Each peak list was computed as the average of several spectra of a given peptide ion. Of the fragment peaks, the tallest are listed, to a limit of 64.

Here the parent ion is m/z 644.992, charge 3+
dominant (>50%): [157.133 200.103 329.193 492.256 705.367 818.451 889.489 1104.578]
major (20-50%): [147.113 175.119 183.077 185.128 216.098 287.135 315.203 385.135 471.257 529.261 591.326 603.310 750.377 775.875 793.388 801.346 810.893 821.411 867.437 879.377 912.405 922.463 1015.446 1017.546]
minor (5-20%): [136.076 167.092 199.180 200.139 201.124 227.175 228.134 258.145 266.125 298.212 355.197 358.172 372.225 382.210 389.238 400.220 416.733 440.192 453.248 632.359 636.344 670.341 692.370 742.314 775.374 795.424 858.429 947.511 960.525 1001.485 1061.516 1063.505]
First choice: AQIAH[+57.0215]FFEHYKDLEK [90%]
Modifications: carbamidomethylation on H5 | Explained intensity: 21% | Bond coverage: 9 of 14 | Source protein: Inorganic pyrophosphatase (ppa, P0A7A9) | Location: 133-147 | Taxon: Escherichia coli
Assigned peaks:
136.076  imm Y
147.113  y1
183.077  b2-NH3
200.103  b2
258.145  y2-H2O
389.238  y3
632.359  y5
775.374  y11++
775.875  y11++ isotope
795.424  y6
810.893  y12++
858.429  y13-H2O++
867.437  y13++
922.463  y14-H2O++
1001.485  b8
1061.516  y8

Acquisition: Material from Escherichia coli was analysed. Peptide fragmentation: HCD.